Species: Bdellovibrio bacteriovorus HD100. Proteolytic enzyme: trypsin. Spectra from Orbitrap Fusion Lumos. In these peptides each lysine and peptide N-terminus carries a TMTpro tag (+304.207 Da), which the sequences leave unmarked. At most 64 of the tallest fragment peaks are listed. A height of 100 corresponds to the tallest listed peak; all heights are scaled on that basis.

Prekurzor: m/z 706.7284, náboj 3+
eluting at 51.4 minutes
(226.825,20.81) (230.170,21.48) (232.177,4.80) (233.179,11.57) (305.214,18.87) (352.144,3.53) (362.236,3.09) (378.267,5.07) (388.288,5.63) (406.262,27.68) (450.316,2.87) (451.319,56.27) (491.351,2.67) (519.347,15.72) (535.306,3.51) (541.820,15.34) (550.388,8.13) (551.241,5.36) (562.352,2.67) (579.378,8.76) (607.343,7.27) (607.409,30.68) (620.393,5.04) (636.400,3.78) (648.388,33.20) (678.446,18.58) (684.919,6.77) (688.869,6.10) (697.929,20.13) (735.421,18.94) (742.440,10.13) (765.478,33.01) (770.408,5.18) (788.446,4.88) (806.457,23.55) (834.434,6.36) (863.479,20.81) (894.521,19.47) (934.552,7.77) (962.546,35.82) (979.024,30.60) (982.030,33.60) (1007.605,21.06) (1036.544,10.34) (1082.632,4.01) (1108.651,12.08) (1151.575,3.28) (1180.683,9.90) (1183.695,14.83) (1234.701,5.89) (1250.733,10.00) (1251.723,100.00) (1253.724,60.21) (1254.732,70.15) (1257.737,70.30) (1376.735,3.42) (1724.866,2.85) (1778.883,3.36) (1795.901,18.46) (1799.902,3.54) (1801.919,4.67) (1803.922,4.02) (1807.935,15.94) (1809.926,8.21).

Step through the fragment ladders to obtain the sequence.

The 3+ precursor ion, m/z 706.7284, has neutral mass 2117.163 Da.

y series from the C-terminal end, starting value H2O + H+ (19.018):
y1 451.319: +432.301 = K(+304.21)
y2 579.378: +128.059 = Q
y3 742.440: +163.062 = Y
y5 1036.544: +294.104 = possibly F + M(+15.99), or M + Y
y6 1151.575: +115.031 = D
Difference between MH+ and the last y ion: 966.60 = a stretch that the mass alone does not identify

b series from the N-terminal end, starting value H+ (1.007):
b1 406.262: +405.255 = T with the terminal +304.21
b2 535.306: +129.044 = E
b4 1082.632: +547.326 = possibly D + K(+304.21)
b6 1376.735: +294.103 = possibly F + M(+15.99), or M + Y
Gap from the last b ion to MH+ - H2O: 723.43 = a stretch that the mass alone does not identify

Between the cleavages of b 535.306 and y 1151.575, by the precursor mass: 432.30 = K(+304.21)

That gives TEKD[gap 294.103]YQK; these steps do not settle the rest.

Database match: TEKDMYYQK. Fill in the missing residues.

The gap of 294.103 is MY, calculated 294.104.
Whole peptide: calculated 2117.165 Da, measured 2117.163.

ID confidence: firm, 99%
Assignments:
cleaved tag: 305.214
a1: 378.267
b1: 406.262
y1: 451.319
b2: 535.306
b4^2: 541.820
y2-NH3: 562.352
y2: 579.378
b5^2: 607.343
b6^2: 688.869
y3: 742.440
b7^2: 770.408
b8^2: 834.434
y5: 1036.544
b4: 1082.632
y6: 1151.575
b6: 1376.735